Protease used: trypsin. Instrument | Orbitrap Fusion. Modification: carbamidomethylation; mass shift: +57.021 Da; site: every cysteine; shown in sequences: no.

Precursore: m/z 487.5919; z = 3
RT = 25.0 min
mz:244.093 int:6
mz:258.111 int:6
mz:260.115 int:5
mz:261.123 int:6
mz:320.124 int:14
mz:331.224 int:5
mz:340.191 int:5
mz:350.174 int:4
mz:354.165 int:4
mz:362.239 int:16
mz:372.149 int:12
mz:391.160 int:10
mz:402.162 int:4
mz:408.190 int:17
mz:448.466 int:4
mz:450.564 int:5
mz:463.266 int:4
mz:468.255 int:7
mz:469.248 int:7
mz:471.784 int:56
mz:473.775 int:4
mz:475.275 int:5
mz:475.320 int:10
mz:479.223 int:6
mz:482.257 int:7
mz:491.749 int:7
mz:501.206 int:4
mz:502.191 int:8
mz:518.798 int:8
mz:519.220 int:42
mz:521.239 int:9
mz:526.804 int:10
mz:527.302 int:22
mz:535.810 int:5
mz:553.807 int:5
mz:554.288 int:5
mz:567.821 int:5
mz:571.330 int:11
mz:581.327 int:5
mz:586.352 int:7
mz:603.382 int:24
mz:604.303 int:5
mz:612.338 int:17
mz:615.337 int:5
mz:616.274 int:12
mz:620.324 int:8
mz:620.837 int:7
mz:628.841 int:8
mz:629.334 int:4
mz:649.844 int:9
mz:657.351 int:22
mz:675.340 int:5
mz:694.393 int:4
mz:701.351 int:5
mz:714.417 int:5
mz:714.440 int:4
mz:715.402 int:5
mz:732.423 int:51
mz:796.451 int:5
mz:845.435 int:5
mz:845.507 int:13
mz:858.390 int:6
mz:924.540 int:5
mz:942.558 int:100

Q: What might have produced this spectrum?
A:
  FGDAQPLEQLSKK (very likely)

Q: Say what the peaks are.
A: 244.09 = internal GDA | 320.12 = b3 | 362.24 = y3 | 372.15 = internal GDAQ | 391.16 = b4 | 463.27 = y8-NH3^2+ | 471.78 = y8^2+ | 475.32 = y4 | 501.21 = b5-H2O | 502.19 = b5-NH3 | 519.22 = b5 | 526.80 = y9-H2O^2+ | 527.30 = y9-NH3^2+ | 535.81 = y9^2+ | 571.33 = y10^2+ | 581.33 = internal PLEQL | 586.35 = y5-NH3 | 603.38 = y5 | 616.27 = b6 | 620.32 = y11-NH3^2+ | 628.84 = y11^2+ | 657.35 = y12^2+ | 714.42 = y6-H2O | 715.40 = y6-NH3 | 732.42 = y6 | 845.51 = y7 | 858.39 = b8 | 924.54 = y8-H2O | 942.56 = y8

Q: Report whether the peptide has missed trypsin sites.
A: Total missed: 1 (after K12).